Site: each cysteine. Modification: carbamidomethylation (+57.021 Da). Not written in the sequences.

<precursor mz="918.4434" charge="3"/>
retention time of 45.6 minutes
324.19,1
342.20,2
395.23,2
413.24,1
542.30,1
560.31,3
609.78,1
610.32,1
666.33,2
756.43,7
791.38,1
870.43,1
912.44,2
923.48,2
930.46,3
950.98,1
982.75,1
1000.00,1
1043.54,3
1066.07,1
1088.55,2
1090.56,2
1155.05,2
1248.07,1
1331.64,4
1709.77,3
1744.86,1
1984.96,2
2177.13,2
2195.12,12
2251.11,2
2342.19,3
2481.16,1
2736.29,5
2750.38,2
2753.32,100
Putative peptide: GSKDDFGFIHNLSYELGYTYGELK
Confidence: fairly confident
Competing matches: none found
Calculated mass: 2752.3021 Da
Bond coverage: 7 of 23
Protein: TonB-dependent outer membrane receptor ChvT (chvT, A0A0H3CCA6)
Protein positions: 500-523
Peaks accounted for: 609.78 b11++; 666.33 b12++; 791.38 b14++; 912.44 b16++; 930.46 y8; 1043.54 y9; 1331.64 b12; 2251.11 y19; 2481.16 y21; 2753.32 parent
Probably mixed in: EVIAFPLNQQGQDLLM[Oxidation]NAPANVLDK (3+), giving 342.20 b3; 413.24 b4; 560.31 b5; 756.43 y7; 1088.55 y10; 2195.12 y20; 2342.19 y21

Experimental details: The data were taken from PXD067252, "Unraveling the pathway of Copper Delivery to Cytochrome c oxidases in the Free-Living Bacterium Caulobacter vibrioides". The sample was taken from Caulobacter vibrioides NA1000. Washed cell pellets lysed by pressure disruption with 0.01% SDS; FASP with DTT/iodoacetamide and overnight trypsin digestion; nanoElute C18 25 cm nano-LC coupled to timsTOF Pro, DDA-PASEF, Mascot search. Digest: trypsin. Spectra from timsTOF Pro.